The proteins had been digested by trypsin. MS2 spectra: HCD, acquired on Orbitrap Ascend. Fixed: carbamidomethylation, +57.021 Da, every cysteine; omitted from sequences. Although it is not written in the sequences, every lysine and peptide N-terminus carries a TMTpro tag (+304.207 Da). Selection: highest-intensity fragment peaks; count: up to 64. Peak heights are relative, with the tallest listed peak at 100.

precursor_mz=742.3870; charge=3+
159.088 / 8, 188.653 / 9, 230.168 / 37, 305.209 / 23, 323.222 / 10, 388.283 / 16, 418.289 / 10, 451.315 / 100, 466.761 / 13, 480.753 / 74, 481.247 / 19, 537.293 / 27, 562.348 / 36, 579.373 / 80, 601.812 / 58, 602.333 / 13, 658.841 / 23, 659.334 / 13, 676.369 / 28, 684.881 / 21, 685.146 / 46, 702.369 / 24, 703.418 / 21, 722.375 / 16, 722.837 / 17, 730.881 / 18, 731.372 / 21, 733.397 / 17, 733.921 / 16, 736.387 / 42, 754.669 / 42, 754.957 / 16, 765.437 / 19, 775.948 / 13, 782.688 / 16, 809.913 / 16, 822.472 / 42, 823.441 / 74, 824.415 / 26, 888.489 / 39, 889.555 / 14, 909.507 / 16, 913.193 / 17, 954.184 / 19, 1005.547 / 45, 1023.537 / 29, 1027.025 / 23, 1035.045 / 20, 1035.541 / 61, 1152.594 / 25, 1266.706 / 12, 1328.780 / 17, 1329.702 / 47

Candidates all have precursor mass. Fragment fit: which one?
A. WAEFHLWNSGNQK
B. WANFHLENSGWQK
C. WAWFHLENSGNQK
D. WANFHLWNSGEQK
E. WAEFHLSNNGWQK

It is B, WANFHLENSGWQK. The matched b and y ions number 2 for A, 12 for B, 2 for C, 9 for D and 3 for E.

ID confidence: 99%
Fragment ions: 451.315 [y1], 579.373 [y2], 822.472 [y4], 909.507 [y5], 1023.537 [y6], 1152.594 [y7], 676.369 [b3], 823.441 [b4], 480.753 [b5++], 537.293 [b6++], 601.812 [b7++], 658.841 [b8++], 562.348 [y2-NH3], 1005.547 [y6-H2O], 659.334 [b3-NH3], 736.387 [parent-H2O+++], 159.088 [imm W]